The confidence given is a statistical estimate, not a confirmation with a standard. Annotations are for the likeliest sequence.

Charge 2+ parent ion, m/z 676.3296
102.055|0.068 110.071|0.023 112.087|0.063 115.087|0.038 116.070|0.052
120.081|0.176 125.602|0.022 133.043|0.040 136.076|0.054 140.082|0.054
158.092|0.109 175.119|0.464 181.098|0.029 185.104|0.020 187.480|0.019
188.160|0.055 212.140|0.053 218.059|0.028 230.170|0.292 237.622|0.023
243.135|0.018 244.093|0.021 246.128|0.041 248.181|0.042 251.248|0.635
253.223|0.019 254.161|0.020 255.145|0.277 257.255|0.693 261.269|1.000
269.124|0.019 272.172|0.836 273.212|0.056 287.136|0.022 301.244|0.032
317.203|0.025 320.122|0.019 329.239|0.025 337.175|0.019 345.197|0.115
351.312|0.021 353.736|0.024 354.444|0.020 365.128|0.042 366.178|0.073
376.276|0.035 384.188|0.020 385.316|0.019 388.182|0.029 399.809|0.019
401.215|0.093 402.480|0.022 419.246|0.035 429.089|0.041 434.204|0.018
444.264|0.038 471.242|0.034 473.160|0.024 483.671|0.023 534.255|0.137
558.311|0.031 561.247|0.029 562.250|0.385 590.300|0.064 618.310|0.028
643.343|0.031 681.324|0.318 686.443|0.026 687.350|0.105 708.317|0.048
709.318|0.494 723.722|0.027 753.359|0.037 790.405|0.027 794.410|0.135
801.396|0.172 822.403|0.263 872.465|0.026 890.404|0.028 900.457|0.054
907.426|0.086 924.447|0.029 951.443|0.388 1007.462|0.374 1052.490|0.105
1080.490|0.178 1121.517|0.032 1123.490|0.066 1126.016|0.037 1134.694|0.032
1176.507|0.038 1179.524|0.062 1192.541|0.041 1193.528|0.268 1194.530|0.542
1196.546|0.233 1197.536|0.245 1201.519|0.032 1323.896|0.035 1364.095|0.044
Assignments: y1+ 175.12, y2+ 272.17, y3+ 401.22, y5+ 643.34, y6+ 790.41, y8+ 1007.46, b1+ 345.20, b3+ 562.25, b4+ 709.32, b5+ 822.40, b6+ 951.44, b7+ 1080.49, y1-NH3+ 158.09, y2-H2O+ 254.16, y2-NH3+ 255.15, y3-NH3+ 384.19, a1+ 317.20, a3+ 534.26, a4+ 681.32, a5+ 794.41, a7+ 1052.49, internal-GC[Carbamidomethyl]F 365.13, E immonium 102.06, R-NH3 immonium 112.09, F immonium 120.08, C(cam) immonium 133.04, whole tag 230.17
Possible sequences:
1) [TMT6plex]-DGC[Carbamidomethyl]FIEEPR	99%
Molecular formula: C55[13C]4H91N14[15N]O19S; Error: +0.4 ppm; Cleavages seen: 7 of 8; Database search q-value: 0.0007; Neutral mass: 1350.645 Da; Residues the ladder does not order: G2-C3

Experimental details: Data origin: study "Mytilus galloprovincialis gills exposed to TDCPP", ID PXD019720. This one is from Mytilus galloprovincialis. Experimental condition: run type: fraction series; material: gills; mixed conditions: control, solvent control (acetone) and TDCPP 10 µg/L at 7 and 28 days; extract: high pH reversed-phase peptide fraction; fraction: fraction 1. The enzyme used for digestion was trypsin. Run on LTQ Orbitrap Elite.